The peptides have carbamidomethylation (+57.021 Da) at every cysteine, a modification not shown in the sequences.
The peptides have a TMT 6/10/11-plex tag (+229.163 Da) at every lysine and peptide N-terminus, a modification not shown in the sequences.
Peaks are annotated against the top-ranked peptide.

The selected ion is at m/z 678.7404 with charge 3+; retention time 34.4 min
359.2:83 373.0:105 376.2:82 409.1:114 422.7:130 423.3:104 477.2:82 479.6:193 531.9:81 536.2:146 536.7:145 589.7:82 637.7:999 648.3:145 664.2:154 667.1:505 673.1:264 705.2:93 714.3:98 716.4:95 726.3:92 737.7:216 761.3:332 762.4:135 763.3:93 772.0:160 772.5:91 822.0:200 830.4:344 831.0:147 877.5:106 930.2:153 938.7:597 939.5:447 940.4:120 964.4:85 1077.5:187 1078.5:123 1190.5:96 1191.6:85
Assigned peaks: 648.3: y6, 761.3: y7, 1077.5: y10, 1190.5: y11, 422.7: b4^2, 479.6: b5^2, 536.2: b6^2, 637.7: b8^2, 737.7: b10^2, 830.4: b12^2, 772.0: b11-H2O^2, 762.4: y7+i, 1078.5: y10+i, 1191.6: y11+i
Shortlist:
  KGTVLNSDISSVISR (prob. 99%)
Chemical formula: C82[13C]8H158N22[15N]2O28 | Precursor error: +5.3 ppm | Explained intensity: 44% | Bonds covered: 7 of 14 | Species: Escherichia coli | Neutral mass: 2033.199 Da | Order not fixed by the main ion series: K1-V4, S7-D8, S11-V12, I13-R15

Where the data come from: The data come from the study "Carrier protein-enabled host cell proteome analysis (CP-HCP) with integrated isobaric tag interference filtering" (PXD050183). Taxonomy: Escherichia coli. Sample conditions: strain: DH5-alpha; material: cell lysate digest; medium: LB broth. Digestion protease: trypsin. Spectra from Orbitrap Fusion, fragmentation method CID. Low-resolution MS/MS; allow 0.5 m/z on fragment masses.